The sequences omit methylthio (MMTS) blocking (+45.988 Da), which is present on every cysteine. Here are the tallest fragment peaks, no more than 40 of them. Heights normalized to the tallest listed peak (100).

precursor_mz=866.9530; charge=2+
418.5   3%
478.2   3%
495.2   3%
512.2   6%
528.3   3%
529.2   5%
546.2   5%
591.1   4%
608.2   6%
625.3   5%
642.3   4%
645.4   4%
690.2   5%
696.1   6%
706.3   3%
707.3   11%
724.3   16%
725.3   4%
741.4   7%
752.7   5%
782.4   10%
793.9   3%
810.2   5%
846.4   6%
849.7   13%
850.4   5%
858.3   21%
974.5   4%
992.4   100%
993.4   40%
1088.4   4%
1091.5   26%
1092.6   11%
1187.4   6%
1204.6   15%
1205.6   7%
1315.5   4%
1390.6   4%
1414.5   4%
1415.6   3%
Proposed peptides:
  NNNGEIVPLHVQVGDK (0.99)
PTMs: none
Theoretical neutral mass: 1731.8904 Da
Matched intensity: 75%
Backbone bonds with an ion: 9 of 15
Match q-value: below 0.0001
From protein: 10 kDa heat shock protein, mitochondrial (BEMITA_LOCUS8462, A0A9P0AEP9)
Position in protein: 83-98
Protein's organism: Bemisia tabaci
Neutral mass: 1731.891 Da
Marked peaks:
b5-NH3 512.2
y5-H2O 528.3
y5 546.2
b6-NH3 625.3
b6 642.3
y6 645.4
y13^2+ 696.1
b7-NH3 724.3
b7-NH3 M+1 725.3
b7 741.4
y14^2+ 752.7
y7 782.4
y9-H2O 974.5
y9 992.4
y9 M+1 993.4
b10 1088.4
y10 1091.5
y10 M+1 1092.6
b11 1187.4
y11 1204.6
y11 M+1 1205.6
y13 1390.6
b13 1414.5
b13 M+1 1415.6

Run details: The sample under study is from Bemisia tabaci. Sample conditions: material: whole adult insects; medium: cotton seedlings. Protease: trypsin. Spectra were acquired on LTQ Orbitrap Velos. Fragment masses are of low resolution, good to about 0.5 m/z.